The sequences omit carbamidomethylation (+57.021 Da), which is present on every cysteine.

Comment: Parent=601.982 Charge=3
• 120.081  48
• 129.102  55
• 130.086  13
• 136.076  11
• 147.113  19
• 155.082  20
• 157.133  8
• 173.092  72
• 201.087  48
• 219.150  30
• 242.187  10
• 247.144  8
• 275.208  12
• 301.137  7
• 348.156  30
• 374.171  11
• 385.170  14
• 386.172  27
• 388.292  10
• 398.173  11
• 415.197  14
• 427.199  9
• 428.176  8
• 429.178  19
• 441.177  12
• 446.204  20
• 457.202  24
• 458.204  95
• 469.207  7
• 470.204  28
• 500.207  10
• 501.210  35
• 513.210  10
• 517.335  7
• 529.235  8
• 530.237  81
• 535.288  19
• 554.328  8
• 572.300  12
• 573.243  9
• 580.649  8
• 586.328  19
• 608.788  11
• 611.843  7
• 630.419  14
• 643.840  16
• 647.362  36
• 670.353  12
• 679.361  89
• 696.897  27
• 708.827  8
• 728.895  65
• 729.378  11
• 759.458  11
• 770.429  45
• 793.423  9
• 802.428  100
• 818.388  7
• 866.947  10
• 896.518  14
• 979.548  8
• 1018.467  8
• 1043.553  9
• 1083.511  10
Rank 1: AEFVADKM(+15.99)HEIELKK
Match confidence: 99%
Modifications: oxidation on M8
Monoisotopic mass: 1802.9237 Da
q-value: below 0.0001
Source protein: GYF domain-containing protein (KIW84_076767, A0A9D4VXE0)
Residues: 168-182
Organism: Pisum sativum
Precursor neutral mass: 1802.924 Da
Peaks accounted for: 120.081: immonium F, 129.102: y1-H2O, 130.086: y1-NH3, 147.113: y1, 173.092: a2, 201.087: b2, 219.150: int. FV-CO, 242.187: int. LK, 247.144: int. FV, 275.208: y2, 348.156: b3, 388.292: y3, 446.204: b8-NH3²⁺, 517.335: y4, 535.288: y13³⁺, 554.328: y9-CH4SO²⁺, 580.649: precursor-CH4SO³⁺, 586.328: y9²⁺, 611.843: y10-CH4SO²⁺, 630.419: y5, 643.840: y10²⁺, 647.362: y11-CH4SO²⁺, 670.353: y11-H2O²⁺, 679.361: y11²⁺, 696.897: y12-CH4SO²⁺, 708.827: b12²⁺, 728.895: y12²⁺, 759.458: y6, 770.429: y13-CH4SO²⁺, 793.423: y13-H2O²⁺, 802.428: y13²⁺, 866.947: y14²⁺, 896.518: y7, 1043.553: y8

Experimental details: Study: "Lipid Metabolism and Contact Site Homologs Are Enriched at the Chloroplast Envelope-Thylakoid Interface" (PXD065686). Sample source (organism): Lathyrus oleraceus. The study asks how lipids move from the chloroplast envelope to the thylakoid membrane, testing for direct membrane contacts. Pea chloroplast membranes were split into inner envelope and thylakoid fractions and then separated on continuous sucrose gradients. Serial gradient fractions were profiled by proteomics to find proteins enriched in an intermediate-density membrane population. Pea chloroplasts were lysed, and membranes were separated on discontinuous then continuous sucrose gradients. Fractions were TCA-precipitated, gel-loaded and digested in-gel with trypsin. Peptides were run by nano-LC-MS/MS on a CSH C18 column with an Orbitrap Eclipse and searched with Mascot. Sample conditions: material: chloroplast membrane fraction; extract: sucrose gradient membrane fraction, in-gel tryptic digest. The protease here was trypsin. The data come from Orbitrap Eclipse.